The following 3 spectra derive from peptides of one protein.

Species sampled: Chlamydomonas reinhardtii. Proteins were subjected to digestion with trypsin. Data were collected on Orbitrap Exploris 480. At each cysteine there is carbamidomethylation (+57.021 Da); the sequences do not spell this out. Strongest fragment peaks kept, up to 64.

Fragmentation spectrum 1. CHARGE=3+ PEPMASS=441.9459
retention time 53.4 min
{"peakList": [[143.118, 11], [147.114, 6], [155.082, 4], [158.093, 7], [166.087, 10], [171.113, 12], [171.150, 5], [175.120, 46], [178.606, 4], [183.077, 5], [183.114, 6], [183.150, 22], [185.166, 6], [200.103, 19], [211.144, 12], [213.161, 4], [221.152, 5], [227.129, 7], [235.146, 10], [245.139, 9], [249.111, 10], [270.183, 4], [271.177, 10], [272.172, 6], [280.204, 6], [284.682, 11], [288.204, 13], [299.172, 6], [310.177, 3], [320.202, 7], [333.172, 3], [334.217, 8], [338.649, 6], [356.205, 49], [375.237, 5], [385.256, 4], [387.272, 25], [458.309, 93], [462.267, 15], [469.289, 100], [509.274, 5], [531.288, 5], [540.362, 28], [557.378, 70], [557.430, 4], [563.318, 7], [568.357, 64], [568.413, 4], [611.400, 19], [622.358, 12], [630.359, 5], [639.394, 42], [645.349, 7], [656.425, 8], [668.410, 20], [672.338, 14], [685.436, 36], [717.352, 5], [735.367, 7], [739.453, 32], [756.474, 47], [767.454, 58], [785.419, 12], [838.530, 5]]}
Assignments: {"VA-CO internal": 143.118, "y1-NH3": 158.093, "VA internal": 171.113, "y1": 175.120, "b3++": 178.606, "IV-CO internal": 185.166, "AQ internal": 200.103, "IV internal": 213.161, "b4++": 235.146, "VAV internal": 270.183, "y2-NH3": 271.177, "b5++": 284.682, "y2": 288.204, "VAQ internal": 299.172, "b6++": 320.202, "b3": 356.205, "y3": 387.272, "y4": 458.309, "b4": 469.289, "a5": 540.362, "y5": 557.378, "b5": 568.357, "a6": 611.400, "b6": 639.394, "y6-NH3": 668.410, "y6": 685.436, "y7-NH3": 739.453, "y7": 756.474, "b7": 767.454}
Top hit: RAQIVAQVAVIR (prob. 99%)

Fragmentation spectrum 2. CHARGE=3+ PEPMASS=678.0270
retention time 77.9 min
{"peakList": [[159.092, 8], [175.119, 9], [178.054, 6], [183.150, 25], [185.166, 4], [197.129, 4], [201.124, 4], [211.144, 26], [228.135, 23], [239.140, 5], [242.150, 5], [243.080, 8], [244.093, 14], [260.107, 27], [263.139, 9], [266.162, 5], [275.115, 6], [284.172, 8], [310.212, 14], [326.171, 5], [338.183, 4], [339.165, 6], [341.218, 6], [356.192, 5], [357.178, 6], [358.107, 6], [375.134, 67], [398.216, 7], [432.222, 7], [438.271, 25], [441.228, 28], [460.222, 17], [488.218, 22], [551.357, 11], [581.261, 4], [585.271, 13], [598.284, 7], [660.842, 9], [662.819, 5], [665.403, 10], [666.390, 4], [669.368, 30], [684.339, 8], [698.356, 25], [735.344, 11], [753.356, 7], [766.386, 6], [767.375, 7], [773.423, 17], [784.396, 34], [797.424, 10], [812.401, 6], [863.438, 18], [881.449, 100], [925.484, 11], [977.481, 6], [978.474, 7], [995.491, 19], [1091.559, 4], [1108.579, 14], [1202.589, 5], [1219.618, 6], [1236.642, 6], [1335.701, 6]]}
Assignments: {"b2-NH3": 243.080, "b2": 260.107, "y2-H2O": 266.162, "y2": 284.172, "PIV internal": 310.212, "DIP internal": 326.171, "IVQ internal": 341.218, "QLN internal": 356.192, "QDI internal": 357.178, "b3-NH3": 358.107, "b3": 375.134, "y3": 398.216, "y8-NH3++": 432.222, "PIVQ internal": 438.271, "a4": 460.222, "b4": 488.218, "PIVQL internal": 551.357, "b5": 585.271, "PIVQLN internal": 665.403, "y6": 669.368, "b6": 698.356, "y7-NH3": 766.386, "b7": 797.424, "y8-NH3": 863.438, "b8": 925.484, "y9-NH3": 977.481}
Top hit: MQDIPIVQLNPNGTLNHK (prob. 99%)

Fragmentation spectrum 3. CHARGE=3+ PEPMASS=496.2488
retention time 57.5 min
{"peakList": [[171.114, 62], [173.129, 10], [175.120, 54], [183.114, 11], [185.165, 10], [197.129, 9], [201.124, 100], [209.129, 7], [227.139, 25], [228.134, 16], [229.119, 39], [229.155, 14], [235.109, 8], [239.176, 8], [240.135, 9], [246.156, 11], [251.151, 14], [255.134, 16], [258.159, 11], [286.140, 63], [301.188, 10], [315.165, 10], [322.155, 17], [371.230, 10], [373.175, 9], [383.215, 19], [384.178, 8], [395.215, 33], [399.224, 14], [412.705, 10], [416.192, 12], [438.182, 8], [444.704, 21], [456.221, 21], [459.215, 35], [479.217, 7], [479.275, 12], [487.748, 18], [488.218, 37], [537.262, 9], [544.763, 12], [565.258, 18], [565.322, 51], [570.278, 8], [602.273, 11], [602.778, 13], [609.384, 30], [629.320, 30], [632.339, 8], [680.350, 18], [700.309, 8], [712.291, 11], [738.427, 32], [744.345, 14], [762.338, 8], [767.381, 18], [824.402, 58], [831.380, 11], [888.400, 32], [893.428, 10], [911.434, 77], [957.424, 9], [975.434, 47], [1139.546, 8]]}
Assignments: {"b2": 171.114, "y1": 175.120, "y2-CH4SO": 258.159, "GLD internal": 286.140, "y5++": 315.165, "y2": 322.155, "a4": 371.230, "DLSG internal": 373.175, "y3-CH4SO": 395.215, "b4": 399.224, "y8-CH4SO++": 412.705, "y7++": 416.192, "y8++": 444.704, "y9-CH4SO++": 456.221, "y3": 459.215, "y9-H2O++": 479.217, "y9++": 488.218, "y10++": 544.763, "y5-CH4SO": 565.322, "y11-CH4SO++": 570.278, "y11++": 602.273, "y11++ M+1": 602.778, "y5": 629.320, "y6-CH4SO": 680.350, "y6": 744.345, "y7-CH4SO": 767.381, "y8-CH4SO": 824.402, "y7": 831.380, "y8": 888.400, "y9-CH4SO": 911.434, "y9-H2O": 957.424, "y9": 975.434, "y11-CH4SO": 1139.546}
Top hit: LGLDLSGSDGIHM[+15.9949]R (prob. 99%)

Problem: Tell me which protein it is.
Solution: NAD(P)-binding domain-containing protein (CHLRE_06g274650v5, A0A2K3DNJ3).

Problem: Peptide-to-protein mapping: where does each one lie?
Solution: LGLDLSGSDGIHMR (312-325), MQDIPIVQLNPNGTLNHK (456-473), RAQIVAQVAVIR (598-609).

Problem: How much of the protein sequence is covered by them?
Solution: The covered part amounts to 44 of 646 residues (7%).